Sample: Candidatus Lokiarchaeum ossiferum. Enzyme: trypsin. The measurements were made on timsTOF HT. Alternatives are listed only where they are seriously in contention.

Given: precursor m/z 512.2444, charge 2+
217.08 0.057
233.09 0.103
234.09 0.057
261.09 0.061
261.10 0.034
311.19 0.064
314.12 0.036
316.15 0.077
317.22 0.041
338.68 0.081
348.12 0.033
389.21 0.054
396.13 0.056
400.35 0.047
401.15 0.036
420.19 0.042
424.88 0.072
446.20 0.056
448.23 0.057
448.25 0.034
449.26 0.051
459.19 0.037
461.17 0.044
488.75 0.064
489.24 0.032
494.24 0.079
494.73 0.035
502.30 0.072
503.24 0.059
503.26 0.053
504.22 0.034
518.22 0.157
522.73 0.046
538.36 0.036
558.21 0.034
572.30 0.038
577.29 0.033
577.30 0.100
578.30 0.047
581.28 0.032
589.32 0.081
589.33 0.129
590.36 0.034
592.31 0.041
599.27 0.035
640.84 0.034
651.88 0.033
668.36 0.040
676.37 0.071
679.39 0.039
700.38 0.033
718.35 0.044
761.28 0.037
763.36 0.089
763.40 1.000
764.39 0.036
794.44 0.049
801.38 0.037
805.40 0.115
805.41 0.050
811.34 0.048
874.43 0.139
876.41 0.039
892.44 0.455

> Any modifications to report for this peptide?
No, none to report.

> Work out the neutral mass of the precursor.
1022.474 Da, obtained as 2 × (m/z − 1.00728).

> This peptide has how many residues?
It has 9 residues.

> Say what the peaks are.
763.40: y7, 892.44: y8, 874.43: y8-H2O, 233.09: a2, 577.30: y5, 316.15: internal ESV, 676.37: y6, 261.09: b2, 503.24: p-H2O(2+), 317.22: y3, 448.25: y4, 558.21: b5-H2O, 348.12: b3

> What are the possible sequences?
1. MESVEMAVK - 99%

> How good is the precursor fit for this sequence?
-3.3 ppm, based on a calculated m/z of 512.2461.

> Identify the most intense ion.
The signal at m/z 763.40 corresponds to y7, namely the last 7 residues (SVEMAVK), charge 1+.

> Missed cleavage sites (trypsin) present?
Missed cleavages: none.